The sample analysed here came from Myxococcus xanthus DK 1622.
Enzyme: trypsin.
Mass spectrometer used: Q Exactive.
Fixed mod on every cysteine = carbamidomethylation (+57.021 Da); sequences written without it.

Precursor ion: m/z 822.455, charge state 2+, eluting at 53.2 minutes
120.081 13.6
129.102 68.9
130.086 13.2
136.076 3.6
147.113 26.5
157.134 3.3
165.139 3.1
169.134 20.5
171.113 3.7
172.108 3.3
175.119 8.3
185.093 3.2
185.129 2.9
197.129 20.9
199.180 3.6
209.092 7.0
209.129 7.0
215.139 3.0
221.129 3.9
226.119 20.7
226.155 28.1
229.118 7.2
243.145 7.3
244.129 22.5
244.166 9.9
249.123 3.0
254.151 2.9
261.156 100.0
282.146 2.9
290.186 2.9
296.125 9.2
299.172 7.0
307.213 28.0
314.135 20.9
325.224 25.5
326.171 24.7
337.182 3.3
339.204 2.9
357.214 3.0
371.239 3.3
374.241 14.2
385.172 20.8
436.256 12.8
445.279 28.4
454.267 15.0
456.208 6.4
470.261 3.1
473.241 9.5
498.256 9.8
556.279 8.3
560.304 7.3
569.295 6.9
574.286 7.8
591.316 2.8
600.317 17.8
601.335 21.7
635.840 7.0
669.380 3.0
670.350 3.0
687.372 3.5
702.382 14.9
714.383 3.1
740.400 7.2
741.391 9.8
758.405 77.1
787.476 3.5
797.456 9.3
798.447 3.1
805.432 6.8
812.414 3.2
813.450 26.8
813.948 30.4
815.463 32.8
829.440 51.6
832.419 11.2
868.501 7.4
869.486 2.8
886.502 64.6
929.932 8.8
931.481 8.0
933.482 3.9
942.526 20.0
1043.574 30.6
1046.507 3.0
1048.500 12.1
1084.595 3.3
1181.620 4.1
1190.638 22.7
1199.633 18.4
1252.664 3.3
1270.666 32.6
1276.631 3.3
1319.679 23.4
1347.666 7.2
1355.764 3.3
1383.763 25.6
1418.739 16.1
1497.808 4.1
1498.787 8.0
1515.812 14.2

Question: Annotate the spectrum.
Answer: 147.113 y(1) +K; 261.156 y(2) +N; 374.241 y(3) +I; 445.279 y(4) +A; 560.304 y(5) +D; 758.405 y(7) +PT; 829.440 y(8) +A; 942.526 y(9) +I; 1043.574 y(10) +T; 1190.638 y(11) +F; 1319.679 y(12) +E; 1418.739 y(13) +V; 1515.812 y(14) +P; 226.155 b(2) +KP; 325.224 b(3) +V; 454.267 b(4) +E; 601.335 b(5) +F; 702.382 b(6) +T; 815.463 b(7) +I; 886.502 b(8) +A; 1084.595 b(10) +PT; 1199.633 b(11) +D; 600.317 b(11)^2+; 1270.666 b(12) +A; 635.840 b(12)^2+; 1383.763 b(13) +I; 1497.808 b(14) +N; 129.102 y(1)-18; 130.086 y(1)-17; 243.145 y(2)-18; 244.129 y(2)-17; 357.214 y(3)-17; 740.400 y(7)-18; 812.414 y(8)-17; 1498.787 y(14)-17; 209.129 b(2)-17; 307.213 b(3)-18; 436.256 b(4)-18; 797.456 b(7)-18; 798.447 b(7)-17; 868.501 b(8)-18; 869.486 b(8)-17; 1181.620 b(11)-18; 591.316 b(11)-18^2+; 1252.664 b(12)-18; 787.476 a(7); 1355.764 a(13); 813.450 precursor-18^2+; 813.948 precursor-17^2+; 157.134 int(IA-28); 169.134 int(PV-28); 185.129 int(IA); 197.129 int(PV); 215.139 int(TI); 221.129 int(FT-28); 229.118 int(VE); 249.123 int(FT); 296.125 int(PTD-18); 299.172 int(AIN); 314.135 int(PTD); 326.171 int(PVE); 385.172 int(APTD); 473.241 int(PVEF); 498.256 int(PTDAI); 574.286 int(PVEFT); 687.372 int(PVEFTI); 120.081 Imm-F

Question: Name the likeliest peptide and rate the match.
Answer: KPVEFTIAPTDAINK (very high)
Likely also present: LLDGAEDVSEDALAAR (2+, m/z 822.91): 175.119 y(1); 470.261 b(5); 832.419 y(8); 931.481 y(9); 1046.507 y(10)